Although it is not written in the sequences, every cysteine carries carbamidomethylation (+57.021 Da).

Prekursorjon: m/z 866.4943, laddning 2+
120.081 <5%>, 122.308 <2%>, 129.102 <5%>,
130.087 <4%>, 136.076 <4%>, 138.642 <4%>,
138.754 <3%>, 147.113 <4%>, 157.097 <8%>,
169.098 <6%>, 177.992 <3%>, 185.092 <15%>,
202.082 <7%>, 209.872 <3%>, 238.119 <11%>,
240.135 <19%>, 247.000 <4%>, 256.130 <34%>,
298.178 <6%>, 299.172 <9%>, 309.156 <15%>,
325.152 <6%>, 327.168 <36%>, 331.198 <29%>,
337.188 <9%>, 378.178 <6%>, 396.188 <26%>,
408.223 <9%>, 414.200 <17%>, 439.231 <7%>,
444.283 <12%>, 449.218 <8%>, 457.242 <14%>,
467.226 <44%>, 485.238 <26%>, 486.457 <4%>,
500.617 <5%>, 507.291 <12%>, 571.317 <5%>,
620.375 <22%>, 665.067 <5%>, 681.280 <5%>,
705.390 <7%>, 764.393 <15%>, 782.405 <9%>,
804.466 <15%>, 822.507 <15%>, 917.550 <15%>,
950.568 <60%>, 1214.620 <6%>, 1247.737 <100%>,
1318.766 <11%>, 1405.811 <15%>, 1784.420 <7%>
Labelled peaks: 1247.737 is y13, 950.568 is y10, 467.226 is b6-H2O, 327.168 is b4, 256.130 is b3, 331.198 is y3, 485.238 is b6, 396.188 is b5-H2O, 240.135 is int. PAA, 414.200 is b5, 185.092 is b2, 309.156 is b4-H2O, 764.393 is b9-H2O, 1405.811 is y15, 457.242 is a6, 507.291 is int. PPAAAV, 444.283 is y4, 238.119 is b3-H2O, 1318.766 is y14, 299.172 is a4, 408.223 is int. PPAAA, 337.188 is int. PPAA, 782.405 is b9, 157.097 is a2, 169.098 is int. PA, 298.178 is int. PSL, 129.102 is y1-H2O, 130.087 is y1-NH3, 147.113 is y1
Leading candidate: SPAASAPSLPPAAAVLPSK
Posterior probability: 99%
Mods: none
Formula: C78H130N20O24
Precursor error: +10.0 ppm
Explained intensity: 77%
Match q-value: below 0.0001
Species: Mus musculus
Precursor neutral mass: 1730.974 Da

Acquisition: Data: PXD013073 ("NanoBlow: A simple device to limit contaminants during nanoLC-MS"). The sample under study is from Mus musculus. Sample details: material: brain tryptic digest; dose: 100 ng peptide injected. The proteins underwent trypsin digestion. Instrument: Q Exactive (fragmentation by HCD).